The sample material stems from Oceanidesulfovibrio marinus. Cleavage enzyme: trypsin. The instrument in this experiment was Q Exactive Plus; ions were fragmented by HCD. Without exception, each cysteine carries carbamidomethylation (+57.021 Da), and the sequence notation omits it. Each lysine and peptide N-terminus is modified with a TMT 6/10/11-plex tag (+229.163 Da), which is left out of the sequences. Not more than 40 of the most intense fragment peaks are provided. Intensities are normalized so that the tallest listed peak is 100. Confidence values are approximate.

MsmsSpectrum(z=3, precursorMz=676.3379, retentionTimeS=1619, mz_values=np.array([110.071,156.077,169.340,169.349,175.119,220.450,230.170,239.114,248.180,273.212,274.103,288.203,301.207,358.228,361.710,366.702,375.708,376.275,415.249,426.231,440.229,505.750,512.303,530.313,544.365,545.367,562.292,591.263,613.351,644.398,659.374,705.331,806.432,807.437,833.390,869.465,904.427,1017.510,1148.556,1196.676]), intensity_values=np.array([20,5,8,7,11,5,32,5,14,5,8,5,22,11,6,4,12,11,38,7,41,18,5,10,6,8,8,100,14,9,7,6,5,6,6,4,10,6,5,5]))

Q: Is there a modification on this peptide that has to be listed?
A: None to report.

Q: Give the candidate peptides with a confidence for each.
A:
1. NAPTHEMLAQASEWGR, very strong

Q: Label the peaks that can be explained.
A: y_1+ (175.119); y_6+ (705.331); y_7+ (833.390); y_8+ (904.427); y_9+ (1017.510); y_10+ (1148.556); b_2+ (415.249); b_3+ (512.303); b_4+ (613.351); b_5++ (375.708); b_6++ (440.229); b_7++ (505.750); b_8++ (562.292); b_5-H2O++ (366.702); immonium H (110.071); whole tag (230.170)